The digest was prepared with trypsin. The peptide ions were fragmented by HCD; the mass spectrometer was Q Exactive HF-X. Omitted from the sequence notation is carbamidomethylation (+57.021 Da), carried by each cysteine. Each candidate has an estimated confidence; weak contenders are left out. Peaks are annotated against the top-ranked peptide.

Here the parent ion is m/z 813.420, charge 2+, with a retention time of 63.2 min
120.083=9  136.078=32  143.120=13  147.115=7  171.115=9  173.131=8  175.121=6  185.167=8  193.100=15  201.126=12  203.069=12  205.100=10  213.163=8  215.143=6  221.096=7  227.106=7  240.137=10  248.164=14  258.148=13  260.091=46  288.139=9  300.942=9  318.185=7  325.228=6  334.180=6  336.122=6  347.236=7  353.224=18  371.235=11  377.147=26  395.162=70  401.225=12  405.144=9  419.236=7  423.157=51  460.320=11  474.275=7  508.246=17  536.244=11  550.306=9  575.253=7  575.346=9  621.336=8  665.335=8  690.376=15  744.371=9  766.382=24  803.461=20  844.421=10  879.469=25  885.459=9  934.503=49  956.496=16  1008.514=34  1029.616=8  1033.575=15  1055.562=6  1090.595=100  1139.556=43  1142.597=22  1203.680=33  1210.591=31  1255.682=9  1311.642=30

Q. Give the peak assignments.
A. {"147.115": "y1", "248.164": "y2", "347.236": "y3", "460.320": "y4", "575.346": "y5", "690.376": "y6", "803.461": "y7", "934.503": "y8", "1033.575": "y9", "1090.595": "y10", "1203.680": "y11", "203.069": "b2", "260.091": "b3", "423.157": "b4", "536.244": "b5", "405.144": "b4-18", "575.253": "b6-18", "395.162": "a4", "508.246": "a5", "173.131": "internal VT-28", "185.167": "internal LV-28", "193.100": "internal GY-28", "201.126": "internal VT", "213.163": "internal LV", "221.096": "internal GY", "288.139": "internal GVM", "334.180": "internal GYI", "336.122": "internal DGY", "401.225": "internal IGVM", "136.078": "immonium Y"}

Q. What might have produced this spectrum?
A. SDGYIGVMIDDLVTK
Confidence: almost certain, 99%
Also possible: n/a
Likely also present: GISLISVATYFNVNK, charge 2, m/z 813.46; its peaks: b2 171.115, b3 258.148, b4 371.235, y4 474.275, y7 885.459, y8 956.496, y9 1055.562, y10 1142.597, y11 1255.682